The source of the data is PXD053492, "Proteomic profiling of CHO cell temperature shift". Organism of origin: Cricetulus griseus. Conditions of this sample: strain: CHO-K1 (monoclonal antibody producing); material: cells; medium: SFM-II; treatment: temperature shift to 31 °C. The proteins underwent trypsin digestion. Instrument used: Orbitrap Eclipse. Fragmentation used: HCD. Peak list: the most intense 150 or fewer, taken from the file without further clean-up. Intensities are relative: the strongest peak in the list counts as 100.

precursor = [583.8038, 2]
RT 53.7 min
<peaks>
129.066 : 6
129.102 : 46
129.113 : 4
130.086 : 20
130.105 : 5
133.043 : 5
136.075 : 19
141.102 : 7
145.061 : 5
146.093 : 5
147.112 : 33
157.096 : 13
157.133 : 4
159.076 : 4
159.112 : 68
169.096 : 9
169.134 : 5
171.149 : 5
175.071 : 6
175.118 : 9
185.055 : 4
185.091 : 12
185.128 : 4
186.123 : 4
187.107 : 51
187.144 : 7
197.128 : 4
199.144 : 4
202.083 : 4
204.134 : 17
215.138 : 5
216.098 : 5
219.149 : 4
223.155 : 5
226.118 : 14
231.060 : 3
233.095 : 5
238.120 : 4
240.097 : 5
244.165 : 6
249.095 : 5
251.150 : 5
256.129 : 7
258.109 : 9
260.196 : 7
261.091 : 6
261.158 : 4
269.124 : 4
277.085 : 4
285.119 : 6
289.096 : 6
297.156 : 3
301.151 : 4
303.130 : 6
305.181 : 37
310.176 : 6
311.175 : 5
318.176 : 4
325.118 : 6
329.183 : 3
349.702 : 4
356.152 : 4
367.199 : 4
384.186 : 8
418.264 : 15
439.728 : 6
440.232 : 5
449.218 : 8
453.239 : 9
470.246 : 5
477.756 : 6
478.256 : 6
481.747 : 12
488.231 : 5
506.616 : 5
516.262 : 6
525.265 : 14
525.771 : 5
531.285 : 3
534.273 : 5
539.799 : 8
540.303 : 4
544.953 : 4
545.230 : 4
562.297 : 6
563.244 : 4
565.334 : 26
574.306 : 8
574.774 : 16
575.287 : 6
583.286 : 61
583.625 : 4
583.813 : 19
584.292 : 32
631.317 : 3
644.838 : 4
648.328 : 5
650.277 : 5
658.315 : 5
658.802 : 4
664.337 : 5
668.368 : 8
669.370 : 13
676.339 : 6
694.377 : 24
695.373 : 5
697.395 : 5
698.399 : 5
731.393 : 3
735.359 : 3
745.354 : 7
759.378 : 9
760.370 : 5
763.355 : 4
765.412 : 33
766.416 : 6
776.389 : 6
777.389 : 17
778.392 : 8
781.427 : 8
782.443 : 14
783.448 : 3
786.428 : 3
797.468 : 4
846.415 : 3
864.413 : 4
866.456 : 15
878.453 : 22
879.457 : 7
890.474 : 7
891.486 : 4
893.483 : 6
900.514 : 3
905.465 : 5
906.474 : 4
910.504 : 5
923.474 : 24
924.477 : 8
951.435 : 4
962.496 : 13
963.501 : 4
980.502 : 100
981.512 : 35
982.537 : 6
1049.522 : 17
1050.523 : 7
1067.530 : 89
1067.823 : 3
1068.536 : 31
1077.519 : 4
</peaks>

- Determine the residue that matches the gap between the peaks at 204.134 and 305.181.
  The step is 101.047; threonine (T) has residue mass 101.048 and matches it.

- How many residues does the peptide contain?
  Number of residues: 12.

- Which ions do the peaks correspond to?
  129.10 -> y1-H2O; 130.09 -> y1-NH3; 130.11 -> y1-H2O isotope; 145.06 -> int. SG; 147.11 -> y1; 159.08 -> int. GT; 159.11 -> a2; 169.10 -> b2-H2O; 186.12 -> y2-H2O; 187.11 -> b2; 187.14 -> int. IT-CO; 197.13 -> int. IT-H2O; 202.08 -> int. SGG; 204.13 -> y2; 215.14 -> int. IT; 216.10 -> int. GGT; 226.12 -> b3-H2O; 261.16 -> int. FI; 301.15 -> b4; 303.13 -> int. SGGT; 305.18 -> y3; 384.19 -> b5-H2O; 418.26 -> y4; 453.24 -> y9-H2O²⁺; 481.75 -> y10-H2O²⁺; 525.27 -> y11-H2O²⁺; 525.77 -> y11-H2O²⁺ isotope; 534.27 -> y11²⁺; 565.33 -> y5; 575.29 -> p-NH3²⁺; 694.38 -> y6; 765.41 -> y7; 766.42 -> y7 isotope; 866.46 -> y8; 905.47 -> y9-H2O; 906.47 -> y9-H2O isotope; 923.47 -> y9; 924.48 -> y9 isotope; 962.50 -> y10-H2O; 963.50 -> y10-H2O isotope; 980.50 -> y10; 981.51 -> y10 isotope; 1049.52 -> y11-H2O; 1050.52 -> y11-H2O isotope; 1067.53 -> y11; 1068.54 -> y11 isotope

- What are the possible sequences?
  * VSGGTAEFITGK	almost certain

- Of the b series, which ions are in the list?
  b2 and b4.

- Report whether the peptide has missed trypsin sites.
  There are none.

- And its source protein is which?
  von Willebrand factor A domain-containing protein 5A (LOC100774045, A0A9J7GYI3), residues 493 to 504 (not unique: other genes encoding it, 10).